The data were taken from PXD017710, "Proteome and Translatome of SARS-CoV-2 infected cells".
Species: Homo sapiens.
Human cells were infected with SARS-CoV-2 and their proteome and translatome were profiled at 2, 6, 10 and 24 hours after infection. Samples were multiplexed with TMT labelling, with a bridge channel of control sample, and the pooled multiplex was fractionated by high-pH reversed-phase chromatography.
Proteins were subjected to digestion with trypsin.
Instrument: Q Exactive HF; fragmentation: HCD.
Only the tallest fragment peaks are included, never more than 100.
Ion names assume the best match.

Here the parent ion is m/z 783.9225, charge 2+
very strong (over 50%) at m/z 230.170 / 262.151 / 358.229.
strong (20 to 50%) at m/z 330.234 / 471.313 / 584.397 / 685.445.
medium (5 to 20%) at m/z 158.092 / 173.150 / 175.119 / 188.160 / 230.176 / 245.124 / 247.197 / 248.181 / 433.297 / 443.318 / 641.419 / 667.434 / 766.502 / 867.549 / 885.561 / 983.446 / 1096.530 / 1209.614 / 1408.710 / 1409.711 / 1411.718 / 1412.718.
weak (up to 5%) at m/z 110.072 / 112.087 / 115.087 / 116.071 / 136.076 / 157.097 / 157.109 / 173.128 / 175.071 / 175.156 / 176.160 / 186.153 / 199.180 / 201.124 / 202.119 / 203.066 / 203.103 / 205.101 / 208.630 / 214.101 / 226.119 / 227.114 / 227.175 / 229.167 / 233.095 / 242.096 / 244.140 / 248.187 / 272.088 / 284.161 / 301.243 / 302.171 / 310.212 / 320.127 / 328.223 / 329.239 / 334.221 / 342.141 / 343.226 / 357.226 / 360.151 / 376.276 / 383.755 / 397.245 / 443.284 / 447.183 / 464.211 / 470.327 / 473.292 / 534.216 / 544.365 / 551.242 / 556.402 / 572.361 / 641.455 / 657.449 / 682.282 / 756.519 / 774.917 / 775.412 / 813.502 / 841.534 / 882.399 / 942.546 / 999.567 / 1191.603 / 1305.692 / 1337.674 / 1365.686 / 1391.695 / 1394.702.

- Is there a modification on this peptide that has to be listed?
  Yes, the peptide has a TMT 6/10/11-plex tag on the N-terminus.

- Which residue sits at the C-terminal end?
  R (arginine).

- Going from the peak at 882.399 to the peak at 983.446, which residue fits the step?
  gap=101.047; residue=threonine (T); residue mass=101.048

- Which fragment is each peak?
  175.12,y1
262.15,y2
464.21,y4
551.24,y5
682.28,y6
882.40,y8
983.45,y9
1096.53,y10
1209.61,y11
358.23,b1
471.31,b2
584.40,b3
685.45,b4
885.56,b6
1305.69,b10
157.11,y1-H2O
158.09,y1-NH3
244.14,y2-H2O
245.12,y2-NH3
360.15,y3-NH3
447.18,y4-NH3
534.22,y5-NH3
1191.60,y11-H2O
667.43,b4-H2O
766.50,b5-H2O
867.55,b6-H2O
999.57,b7-NH3
330.23,a1
443.32,a2
556.40,a3
657.45,a4
774.92,precursor-H2O 2+
775.41,precursor-NH3 2+
173.13,TV-CO internal
175.07,SS internal
199.18,LI-CO internal
201.12,TV internal
203.07,SD internal
205.10,TM-CO internal
227.18,LI internal
233.10,TM internal
284.16,TVT-H2O internal
302.17,TVT internal
310.21,LIT-H2O internal
320.13,TMS internal
328.22,LIT internal
112.09,R-NH3 immonium
230.17,whole tag

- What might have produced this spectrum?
  [TMT6plex]-QLITVTMSSDSR
How sure: confident

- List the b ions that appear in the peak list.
  b1, b2, b3, b4, b6 and b10.

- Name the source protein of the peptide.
  Pyruvate dehydrogenase protein X component, mitochondrial (PDHX, O00330), residues 465 to 476.

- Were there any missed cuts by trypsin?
  No missed cleavages.

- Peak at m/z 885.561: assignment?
  m/z 885.561 is assigned as b6, that is, the first 6 residues (QLITVT), charge 1+.